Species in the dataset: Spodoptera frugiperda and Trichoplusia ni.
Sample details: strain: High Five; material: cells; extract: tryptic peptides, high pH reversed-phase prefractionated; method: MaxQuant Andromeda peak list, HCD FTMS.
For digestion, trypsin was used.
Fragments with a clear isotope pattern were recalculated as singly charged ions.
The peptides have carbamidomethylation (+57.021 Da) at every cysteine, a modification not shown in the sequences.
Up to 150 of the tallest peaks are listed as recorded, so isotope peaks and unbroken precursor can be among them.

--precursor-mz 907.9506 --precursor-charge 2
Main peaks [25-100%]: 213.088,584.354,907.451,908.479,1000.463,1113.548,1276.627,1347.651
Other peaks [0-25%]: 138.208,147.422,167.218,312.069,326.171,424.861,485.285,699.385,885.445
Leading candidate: AAPDIAYIDADDVPAAAR (90%)
Molecular formula: C79H123N21O28
Theoretical neutral mass: 1813.8846 Da
Mass error: +1.1 ppm
Intensity explained: 68%
Cleavages seen: 8 of 17
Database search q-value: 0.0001
Source protein: Calcium-transporting ATPase (LOC113498289, A0A7E5W0C1)
Protein positions: 1134-1151
Taxon: Trichoplusia ni
Neutral mass: 1813.887 Da
Residues whose order the peaks leave open: A1-I5, A10-D11, P14-R18
Marked peaks: 213.088 is int PD, 326.171 is int PDI, 485.285 is y5, 584.354 is y6, 699.385 is y7, 885.445 is y9, 1000.463 is y10, 1113.548 is y11, 1276.627 is y12, 1347.651 is y13